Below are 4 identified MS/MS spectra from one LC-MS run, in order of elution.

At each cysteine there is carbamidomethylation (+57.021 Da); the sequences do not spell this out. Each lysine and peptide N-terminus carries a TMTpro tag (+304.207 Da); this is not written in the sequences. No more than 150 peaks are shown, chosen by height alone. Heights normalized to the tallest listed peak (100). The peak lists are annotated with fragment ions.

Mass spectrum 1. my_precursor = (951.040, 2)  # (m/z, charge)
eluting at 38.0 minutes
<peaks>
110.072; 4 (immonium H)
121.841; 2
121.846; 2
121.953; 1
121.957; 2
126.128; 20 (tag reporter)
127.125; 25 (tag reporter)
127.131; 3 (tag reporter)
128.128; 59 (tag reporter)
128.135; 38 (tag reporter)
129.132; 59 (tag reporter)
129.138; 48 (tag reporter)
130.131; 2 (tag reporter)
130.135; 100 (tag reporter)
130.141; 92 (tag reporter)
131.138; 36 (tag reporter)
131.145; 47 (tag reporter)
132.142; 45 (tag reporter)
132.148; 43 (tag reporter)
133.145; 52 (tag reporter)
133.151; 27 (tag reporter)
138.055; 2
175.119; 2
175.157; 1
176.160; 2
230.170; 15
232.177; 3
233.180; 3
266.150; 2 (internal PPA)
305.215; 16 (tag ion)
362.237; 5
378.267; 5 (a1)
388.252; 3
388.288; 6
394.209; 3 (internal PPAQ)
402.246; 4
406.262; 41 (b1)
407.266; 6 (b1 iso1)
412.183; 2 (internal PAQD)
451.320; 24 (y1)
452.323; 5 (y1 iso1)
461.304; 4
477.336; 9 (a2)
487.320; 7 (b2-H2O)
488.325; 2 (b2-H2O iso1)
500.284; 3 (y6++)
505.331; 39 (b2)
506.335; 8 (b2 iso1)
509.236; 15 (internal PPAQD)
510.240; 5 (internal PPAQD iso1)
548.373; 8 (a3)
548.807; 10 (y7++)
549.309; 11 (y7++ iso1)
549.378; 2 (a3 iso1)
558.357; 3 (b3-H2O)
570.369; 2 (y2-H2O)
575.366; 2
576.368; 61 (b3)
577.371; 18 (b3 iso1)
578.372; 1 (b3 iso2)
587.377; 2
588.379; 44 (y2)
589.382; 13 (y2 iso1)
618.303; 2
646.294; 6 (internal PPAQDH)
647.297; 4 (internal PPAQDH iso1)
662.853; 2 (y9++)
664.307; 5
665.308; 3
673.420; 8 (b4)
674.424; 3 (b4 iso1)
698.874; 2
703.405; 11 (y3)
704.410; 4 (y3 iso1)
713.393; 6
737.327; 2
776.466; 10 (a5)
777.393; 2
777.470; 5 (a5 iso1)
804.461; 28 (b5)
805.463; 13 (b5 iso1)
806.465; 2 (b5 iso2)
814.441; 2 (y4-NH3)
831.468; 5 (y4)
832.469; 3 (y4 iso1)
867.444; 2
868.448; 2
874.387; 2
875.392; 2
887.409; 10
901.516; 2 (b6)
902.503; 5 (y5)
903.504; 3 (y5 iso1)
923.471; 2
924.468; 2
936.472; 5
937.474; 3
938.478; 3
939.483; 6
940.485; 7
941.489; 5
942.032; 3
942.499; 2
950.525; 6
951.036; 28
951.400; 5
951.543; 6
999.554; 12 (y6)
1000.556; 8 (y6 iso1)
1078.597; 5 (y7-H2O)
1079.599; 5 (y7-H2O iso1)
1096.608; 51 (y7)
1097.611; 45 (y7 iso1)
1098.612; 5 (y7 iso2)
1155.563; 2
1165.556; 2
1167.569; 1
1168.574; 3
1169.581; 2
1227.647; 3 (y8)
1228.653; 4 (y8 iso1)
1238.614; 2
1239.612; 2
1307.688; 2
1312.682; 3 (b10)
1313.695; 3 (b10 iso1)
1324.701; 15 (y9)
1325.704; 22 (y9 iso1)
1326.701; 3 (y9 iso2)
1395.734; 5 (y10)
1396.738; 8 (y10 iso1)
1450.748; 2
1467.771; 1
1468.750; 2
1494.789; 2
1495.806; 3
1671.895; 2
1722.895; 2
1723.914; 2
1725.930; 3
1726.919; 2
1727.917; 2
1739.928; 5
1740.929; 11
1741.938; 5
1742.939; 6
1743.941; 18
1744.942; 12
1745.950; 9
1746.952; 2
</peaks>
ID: TVAPMPPAQDHK isolated at M+1 0.99
Organism: Homo sapiens

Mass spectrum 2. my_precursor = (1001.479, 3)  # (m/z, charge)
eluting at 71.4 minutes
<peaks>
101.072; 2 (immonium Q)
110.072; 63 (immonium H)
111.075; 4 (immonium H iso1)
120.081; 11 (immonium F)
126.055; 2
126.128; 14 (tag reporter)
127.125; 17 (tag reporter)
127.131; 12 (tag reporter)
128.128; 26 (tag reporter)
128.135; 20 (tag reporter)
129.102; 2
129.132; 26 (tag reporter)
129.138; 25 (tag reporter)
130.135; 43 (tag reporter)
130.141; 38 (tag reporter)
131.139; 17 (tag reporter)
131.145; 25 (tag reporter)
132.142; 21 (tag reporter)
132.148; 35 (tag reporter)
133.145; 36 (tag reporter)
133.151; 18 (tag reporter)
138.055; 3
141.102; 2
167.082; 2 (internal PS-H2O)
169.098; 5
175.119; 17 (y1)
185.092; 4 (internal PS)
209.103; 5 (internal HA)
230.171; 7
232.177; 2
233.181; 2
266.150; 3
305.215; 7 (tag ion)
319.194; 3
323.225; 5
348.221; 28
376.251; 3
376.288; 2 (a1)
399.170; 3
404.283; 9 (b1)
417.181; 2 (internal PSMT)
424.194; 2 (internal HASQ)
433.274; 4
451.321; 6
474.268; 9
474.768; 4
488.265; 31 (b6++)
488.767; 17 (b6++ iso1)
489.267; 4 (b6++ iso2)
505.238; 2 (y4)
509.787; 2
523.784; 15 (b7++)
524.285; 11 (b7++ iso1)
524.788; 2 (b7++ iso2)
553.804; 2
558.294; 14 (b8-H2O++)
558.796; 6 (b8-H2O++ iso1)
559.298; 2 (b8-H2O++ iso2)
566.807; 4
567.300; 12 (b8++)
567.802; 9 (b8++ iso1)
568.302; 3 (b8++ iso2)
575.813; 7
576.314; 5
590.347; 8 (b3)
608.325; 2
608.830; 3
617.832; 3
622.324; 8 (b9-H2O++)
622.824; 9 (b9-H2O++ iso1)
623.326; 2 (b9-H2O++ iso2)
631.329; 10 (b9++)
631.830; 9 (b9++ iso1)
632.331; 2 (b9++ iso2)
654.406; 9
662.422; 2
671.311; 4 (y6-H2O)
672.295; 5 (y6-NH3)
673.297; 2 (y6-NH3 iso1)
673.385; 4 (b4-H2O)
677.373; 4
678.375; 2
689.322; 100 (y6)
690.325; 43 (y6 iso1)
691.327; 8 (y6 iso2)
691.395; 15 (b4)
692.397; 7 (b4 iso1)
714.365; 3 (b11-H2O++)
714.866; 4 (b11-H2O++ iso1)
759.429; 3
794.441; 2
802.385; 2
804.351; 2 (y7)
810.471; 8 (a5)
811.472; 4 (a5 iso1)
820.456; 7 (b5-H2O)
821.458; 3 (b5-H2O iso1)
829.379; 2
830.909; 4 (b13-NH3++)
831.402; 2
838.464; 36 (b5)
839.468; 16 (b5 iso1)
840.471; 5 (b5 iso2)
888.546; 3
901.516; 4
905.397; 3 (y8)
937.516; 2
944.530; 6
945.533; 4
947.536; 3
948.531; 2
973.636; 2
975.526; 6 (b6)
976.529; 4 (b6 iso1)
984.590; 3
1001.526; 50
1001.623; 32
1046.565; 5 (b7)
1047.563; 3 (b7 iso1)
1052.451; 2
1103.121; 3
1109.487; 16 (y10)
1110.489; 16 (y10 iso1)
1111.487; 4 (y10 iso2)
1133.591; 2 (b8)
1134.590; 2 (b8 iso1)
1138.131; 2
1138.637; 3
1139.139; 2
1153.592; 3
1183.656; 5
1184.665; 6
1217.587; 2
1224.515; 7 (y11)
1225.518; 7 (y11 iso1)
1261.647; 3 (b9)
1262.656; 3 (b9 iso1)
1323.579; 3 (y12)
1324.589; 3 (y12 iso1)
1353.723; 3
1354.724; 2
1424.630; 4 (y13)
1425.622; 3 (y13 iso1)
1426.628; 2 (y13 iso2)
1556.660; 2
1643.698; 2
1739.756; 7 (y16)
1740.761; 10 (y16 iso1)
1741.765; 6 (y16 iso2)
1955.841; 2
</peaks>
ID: VGETFHASQPSMTVDGFTDPSNSER isolated at M+2 0.90
Organism: Homo sapiens

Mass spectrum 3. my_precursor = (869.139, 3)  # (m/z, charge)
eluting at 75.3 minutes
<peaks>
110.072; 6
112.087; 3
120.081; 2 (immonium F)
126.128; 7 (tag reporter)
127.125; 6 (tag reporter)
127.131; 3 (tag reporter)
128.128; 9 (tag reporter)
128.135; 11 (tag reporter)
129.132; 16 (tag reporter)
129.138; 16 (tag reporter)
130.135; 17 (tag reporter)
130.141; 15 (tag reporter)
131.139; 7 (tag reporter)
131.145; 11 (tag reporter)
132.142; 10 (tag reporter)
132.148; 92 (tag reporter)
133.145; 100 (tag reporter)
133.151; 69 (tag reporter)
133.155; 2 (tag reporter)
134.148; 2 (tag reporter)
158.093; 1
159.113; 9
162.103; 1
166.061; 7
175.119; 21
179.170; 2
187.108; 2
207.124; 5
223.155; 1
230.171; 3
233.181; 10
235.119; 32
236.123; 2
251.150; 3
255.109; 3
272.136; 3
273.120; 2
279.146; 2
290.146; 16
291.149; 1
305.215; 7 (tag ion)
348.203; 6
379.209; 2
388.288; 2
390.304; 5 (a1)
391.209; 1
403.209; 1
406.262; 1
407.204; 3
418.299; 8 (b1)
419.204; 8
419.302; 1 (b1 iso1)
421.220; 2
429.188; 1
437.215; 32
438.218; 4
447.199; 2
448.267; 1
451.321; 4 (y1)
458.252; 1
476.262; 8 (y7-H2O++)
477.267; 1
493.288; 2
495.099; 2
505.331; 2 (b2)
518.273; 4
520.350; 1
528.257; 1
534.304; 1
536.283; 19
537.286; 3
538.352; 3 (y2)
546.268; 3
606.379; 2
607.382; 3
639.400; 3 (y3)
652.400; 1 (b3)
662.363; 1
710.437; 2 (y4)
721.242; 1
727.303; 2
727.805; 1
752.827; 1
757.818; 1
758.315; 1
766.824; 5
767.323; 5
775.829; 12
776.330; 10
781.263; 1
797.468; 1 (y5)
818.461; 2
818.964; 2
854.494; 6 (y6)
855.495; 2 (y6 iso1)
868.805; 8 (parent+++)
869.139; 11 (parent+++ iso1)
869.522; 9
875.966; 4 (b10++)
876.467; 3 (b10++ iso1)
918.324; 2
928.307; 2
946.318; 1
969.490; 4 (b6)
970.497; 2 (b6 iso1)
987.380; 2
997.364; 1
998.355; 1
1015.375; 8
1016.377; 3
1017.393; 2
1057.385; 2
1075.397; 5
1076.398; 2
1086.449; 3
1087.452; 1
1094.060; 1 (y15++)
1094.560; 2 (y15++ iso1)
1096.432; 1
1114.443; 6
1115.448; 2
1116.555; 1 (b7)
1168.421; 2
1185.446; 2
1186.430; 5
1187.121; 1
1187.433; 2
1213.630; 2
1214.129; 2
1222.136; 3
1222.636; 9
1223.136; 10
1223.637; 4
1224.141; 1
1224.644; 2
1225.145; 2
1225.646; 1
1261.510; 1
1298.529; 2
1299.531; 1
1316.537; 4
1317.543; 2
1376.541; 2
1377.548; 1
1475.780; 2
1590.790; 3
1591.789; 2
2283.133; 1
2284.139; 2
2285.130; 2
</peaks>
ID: ISFSDDFSKN(+0.98)GSATSK isolated at M+1 0.90
Organism: Homo sapiens

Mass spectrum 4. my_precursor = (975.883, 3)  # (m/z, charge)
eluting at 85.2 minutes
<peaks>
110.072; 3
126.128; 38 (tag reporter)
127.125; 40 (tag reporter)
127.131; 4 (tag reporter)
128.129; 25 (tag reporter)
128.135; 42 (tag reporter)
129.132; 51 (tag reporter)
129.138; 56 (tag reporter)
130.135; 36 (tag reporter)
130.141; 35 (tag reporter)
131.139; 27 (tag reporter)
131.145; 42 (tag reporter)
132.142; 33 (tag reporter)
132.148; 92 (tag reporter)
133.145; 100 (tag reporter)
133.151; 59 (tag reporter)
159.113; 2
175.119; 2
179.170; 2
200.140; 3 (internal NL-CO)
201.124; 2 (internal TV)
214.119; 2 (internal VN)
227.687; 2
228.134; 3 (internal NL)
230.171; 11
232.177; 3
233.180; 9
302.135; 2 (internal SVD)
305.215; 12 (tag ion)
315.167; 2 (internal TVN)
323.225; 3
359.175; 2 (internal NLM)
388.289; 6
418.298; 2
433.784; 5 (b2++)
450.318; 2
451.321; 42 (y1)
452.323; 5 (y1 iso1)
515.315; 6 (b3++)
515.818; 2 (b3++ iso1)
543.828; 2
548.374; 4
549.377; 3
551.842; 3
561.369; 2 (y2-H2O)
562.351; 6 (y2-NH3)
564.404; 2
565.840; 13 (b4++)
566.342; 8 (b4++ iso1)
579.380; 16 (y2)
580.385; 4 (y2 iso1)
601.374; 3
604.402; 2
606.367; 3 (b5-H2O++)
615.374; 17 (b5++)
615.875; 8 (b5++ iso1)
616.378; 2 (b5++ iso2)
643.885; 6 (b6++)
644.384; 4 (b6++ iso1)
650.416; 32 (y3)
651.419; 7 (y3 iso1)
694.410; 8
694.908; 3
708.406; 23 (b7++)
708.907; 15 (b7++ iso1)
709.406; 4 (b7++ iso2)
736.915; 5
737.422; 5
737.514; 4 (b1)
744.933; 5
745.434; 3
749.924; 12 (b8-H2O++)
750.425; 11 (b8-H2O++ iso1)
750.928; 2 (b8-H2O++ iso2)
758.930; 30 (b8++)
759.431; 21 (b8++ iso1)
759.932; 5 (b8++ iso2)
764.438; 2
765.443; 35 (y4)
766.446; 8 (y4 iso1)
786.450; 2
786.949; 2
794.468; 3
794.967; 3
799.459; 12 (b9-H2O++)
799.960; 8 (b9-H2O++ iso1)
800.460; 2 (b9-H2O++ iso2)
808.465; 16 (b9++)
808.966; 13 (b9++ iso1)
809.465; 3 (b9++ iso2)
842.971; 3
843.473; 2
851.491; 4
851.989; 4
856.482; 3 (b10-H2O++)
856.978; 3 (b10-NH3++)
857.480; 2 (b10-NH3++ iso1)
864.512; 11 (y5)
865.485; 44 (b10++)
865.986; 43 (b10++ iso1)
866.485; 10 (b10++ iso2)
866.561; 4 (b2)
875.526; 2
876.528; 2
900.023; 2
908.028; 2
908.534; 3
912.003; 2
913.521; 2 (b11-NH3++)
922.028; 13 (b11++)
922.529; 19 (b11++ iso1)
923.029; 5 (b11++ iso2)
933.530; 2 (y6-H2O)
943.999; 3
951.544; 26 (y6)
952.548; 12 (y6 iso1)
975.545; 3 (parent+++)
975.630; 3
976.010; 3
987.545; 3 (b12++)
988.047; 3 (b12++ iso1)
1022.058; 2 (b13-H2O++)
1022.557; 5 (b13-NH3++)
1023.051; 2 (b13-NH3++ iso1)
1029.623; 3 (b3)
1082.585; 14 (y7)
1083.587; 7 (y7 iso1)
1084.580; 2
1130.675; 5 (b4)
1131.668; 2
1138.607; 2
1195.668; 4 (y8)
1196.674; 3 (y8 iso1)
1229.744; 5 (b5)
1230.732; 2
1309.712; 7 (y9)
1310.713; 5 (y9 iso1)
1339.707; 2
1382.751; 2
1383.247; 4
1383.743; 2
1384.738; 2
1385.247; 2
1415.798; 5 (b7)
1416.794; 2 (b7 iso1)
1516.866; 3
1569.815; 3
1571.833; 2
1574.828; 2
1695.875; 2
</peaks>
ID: KEYTVGETVNLMSVDAQK isolated at M+1 0.99
Organism: Homo sapiens

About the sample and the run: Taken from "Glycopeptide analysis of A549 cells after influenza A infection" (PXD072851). Experimental condition: organism: Homo sapiens; influenza A virus; strain: A549; material: cells; fraction: F14. Proteins were cut into peptides with trypsin. Fragmentation by HCD.